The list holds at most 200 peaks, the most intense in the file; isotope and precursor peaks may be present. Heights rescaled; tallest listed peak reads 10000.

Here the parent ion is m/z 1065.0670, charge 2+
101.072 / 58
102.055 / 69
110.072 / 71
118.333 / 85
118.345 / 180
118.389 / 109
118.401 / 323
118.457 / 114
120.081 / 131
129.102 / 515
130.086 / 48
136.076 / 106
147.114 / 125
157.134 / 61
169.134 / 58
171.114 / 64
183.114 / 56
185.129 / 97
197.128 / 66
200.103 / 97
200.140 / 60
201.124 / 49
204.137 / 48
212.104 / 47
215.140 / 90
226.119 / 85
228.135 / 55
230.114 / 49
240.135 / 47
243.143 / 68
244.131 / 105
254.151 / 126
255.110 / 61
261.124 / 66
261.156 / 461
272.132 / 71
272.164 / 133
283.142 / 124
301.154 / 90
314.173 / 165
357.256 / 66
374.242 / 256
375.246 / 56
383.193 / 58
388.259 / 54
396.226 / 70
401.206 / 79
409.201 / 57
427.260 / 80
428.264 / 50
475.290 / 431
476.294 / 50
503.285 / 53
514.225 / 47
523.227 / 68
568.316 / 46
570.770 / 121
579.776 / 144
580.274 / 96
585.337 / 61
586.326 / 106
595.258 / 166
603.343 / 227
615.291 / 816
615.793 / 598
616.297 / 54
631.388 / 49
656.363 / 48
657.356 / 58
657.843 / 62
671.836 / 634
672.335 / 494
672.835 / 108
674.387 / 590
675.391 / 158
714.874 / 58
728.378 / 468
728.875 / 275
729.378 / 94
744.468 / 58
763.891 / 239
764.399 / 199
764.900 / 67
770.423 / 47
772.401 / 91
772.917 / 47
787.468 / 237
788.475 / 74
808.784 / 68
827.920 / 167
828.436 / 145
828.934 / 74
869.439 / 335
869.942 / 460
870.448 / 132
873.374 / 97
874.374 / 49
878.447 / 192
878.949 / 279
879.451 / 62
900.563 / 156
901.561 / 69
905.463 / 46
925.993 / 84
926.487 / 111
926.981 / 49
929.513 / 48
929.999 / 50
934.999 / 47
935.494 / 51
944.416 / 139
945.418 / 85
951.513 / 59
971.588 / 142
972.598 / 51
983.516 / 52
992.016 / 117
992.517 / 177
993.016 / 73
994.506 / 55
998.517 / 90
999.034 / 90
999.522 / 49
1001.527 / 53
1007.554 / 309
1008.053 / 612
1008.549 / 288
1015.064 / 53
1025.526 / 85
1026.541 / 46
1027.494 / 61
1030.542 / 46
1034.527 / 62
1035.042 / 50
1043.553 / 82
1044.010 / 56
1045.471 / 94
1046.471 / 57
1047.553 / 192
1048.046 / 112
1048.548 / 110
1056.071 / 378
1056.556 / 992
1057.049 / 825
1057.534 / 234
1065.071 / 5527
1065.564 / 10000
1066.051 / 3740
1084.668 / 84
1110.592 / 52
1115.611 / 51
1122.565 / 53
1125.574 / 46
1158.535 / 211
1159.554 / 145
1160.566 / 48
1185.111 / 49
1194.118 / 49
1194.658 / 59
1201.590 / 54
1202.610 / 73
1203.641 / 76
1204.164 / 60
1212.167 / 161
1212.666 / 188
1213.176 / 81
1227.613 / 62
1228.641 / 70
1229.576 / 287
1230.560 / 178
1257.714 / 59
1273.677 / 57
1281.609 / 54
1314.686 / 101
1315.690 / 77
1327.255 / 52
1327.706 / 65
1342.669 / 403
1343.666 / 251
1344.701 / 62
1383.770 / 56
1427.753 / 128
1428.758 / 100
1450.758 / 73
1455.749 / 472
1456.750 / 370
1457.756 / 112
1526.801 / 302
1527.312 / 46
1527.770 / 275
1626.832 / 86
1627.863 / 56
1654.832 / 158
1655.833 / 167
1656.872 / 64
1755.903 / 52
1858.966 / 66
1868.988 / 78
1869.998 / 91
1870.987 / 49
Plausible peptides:
  DRHGEFMATLALIAQTLNK 99%
PTMs: none
Elemental formula: C93H153N27O28S
Theoretical neutral mass: 2128.1099 Da
Precursor error: +4.5 ppm
Matched intensity: 76%
Bond coverage: 16 of 18
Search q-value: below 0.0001
Protein: Adenylosuccinate lyase (purB, Q6LYM0)
Neutral mass: 2128.119 Da
Fragment assignments: 101.072 [imm. Q]; 102.055 [imm. E]; 110.072 [imm. H]; 120.081 [imm. F]; 129.102 [y1-H2O]; 130.086 [y1-NH3]; 147.114 [y1]; 157.134 [internal-LA-CO]; 185.129 [internal-LA]; 197.128 [internal-TL-H2O]; 200.103 [internal-AQ]; 200.140 [internal-LN-CO]; 212.104 [internal-QT-H2O]; 215.140 [internal-TL]; 228.135 [internal-LN]; 230.114 [internal-QT]; 244.131 [y2-NH3]; 255.110 [b2-NH3]; 261.156 [y2]; 272.132 [b2]; 283.142 [internal-AQT-H2O]; 301.154 [internal-AQT]; 374.242 [y3]; 375.246 [y3 M+1]; 409.201 [b3]; 475.290 [y4]; 476.294 [y4 M+1]; 514.225 [b9-H2O(2+)]; 523.227 [b9(2+)]; 570.770 [b10-H2O(2+)]; 579.776 [b10(2+)]; 580.274 [b10(2+) M+1]; 585.337 [y5-H2O]; 586.326 [y5-NH3]; 595.258 [b5]; 603.343 [y5]; 615.291 [b11(2+)]; 615.793 [b11(2+) M+1]; 616.297 [b11(2+) M+2]; 656.363 [y6-H2O]; 657.356 [y6-NH3]; 671.836 [b12(2+)]; 672.335 [b12(2+) M+1]; 672.835 [b12(2+) M+2]; 674.387 [y6]; 675.391 [y6 M+1]; 728.378 [b13(2+)]; 728.875 [b13(2+) M+1]; 729.378 [b13(2+) M+2]; 763.891 [b14(2+)]; 764.399 [b14(2+) M+1]; 764.900 [b14(2+) M+2]; 787.468 [y7]; 788.475 [y7 M+1]; 827.920 [b15(2+)]; 869.439 [b16-H2O(2+)]; 869.942 [b16-NH3(2+)]; 870.448 [b16-NH3(2+) M+1]; 873.374 [b7]; 874.374 [b7 M+1]; 878.447 [b16(2+)]; 878.949 [b16(2+) M+1]; 879.451 [b16(2+) M+2]; 900.563 [y8]; 901.561 [y8 M+1]; 925.993 [b17-H2O(2+)]; 926.487 [b17-NH3(2+)]; 926.981 [b17-NH3(2+) M+1]; 929.513 [y17(2+)]; 934.999 [b17(2+)]; 935.494 [b17(2+) M+1]; 944.416 [b8]; 945.418 [b8 M+1]; 971.588 [y9]; 972.598 [y9 M+1]; 983.516 [b18-NH3(2+)]; 992.016 [b18(2+)]; 992.517 [b18(2+) M+1]; 993.016 [b18(2+) M+2]; 999.034 [y18-NH3(2+)]; 1007.554 [y18(2+)]; 1008.053 [y18(2+) M+1]; 1008.549 [y18(2+) M+2]; 1045.471 [b9]; 1046.471 [b9 M+1]; 1056.071 [precursor-H2O(2+)]; 1056.556 [precursor-NH3(2+)]; 1057.049 [precursor-NH3(2+) M+1]; 1065.071 [precursor(2+)]; 1065.564 [precursor(2+) M+1]; 1084.668 [y10]; 1158.535 [b10]; 1201.590 [a11]; 1229.576 [b11]; 1342.669 [b12]; 1343.666 [b12 M+1]; 1427.753 [a13]; 1428.758 [a13 M+1]; 1455.749 [b13]; 1456.750 [b13 M+1]; 1457.756 [b13 M+2]; 1526.801 [b14]; 1654.832 [b15]; 1655.833 [b15 M+1]; 1755.903 [b16]; 1868.988 [b17]; 1869.998 [b17 M+1]; 1870.987 [b17 M+2]

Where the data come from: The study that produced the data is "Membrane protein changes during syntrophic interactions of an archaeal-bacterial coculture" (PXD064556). The study covers Nitratidesulfovibrio vulgaris str. Hildenborough and Methanococcus maripaludis S2. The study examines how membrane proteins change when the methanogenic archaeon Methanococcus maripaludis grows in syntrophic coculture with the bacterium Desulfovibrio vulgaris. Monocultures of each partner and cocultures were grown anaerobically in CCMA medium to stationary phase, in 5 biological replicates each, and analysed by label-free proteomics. Conditions of this sample: treatment: monoculture; material: whole cells; medium: CCMA medium, anaerobic, 37 °C; time: stationary phase. Peptides were generated by digestion with trypsin. Fragmentation was carried out by HCD, with Orbitrap Exploris 480 as the instrument.